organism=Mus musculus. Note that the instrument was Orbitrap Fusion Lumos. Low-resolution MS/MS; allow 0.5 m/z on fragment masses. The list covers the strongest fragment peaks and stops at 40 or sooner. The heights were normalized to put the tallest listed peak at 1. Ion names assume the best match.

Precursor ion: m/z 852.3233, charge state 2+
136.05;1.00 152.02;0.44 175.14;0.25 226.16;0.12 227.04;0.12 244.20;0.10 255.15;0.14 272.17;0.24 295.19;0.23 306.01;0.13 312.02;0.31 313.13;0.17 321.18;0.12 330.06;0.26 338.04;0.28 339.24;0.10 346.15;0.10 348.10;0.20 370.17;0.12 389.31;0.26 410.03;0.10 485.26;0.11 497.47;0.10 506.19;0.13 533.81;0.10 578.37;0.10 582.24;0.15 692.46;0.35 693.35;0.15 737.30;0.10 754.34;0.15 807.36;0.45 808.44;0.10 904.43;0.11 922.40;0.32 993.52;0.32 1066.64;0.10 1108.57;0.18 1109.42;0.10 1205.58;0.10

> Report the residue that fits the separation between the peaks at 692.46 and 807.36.
Observed difference: 114.90. Matching residue: aspartate (D). Residue mass: 115.03.

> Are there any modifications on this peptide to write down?
Yes, the peptide bears phosphorylation on S3.

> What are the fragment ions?
807.36: y7 | 692.46: y6 | 993.52: y9 | 922.40: y8 | 389.31: y3 | 175.14: y1 | 1108.57: y10 | 693.35: y6 iso1 | 754.34: a7 | 226.16: b2-H2O | 904.43: y8-H2O | 244.20: b2 | 808.44: y7 iso1 | 1109.42: y10 iso1 | 497.47: y9 2+ | 1205.58: y11-NH3

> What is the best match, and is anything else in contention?
ENS[Phospho]ANDADDSTDTIR - 99%

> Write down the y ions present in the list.
y1, y3, y6, y7, y8, y9 and y10.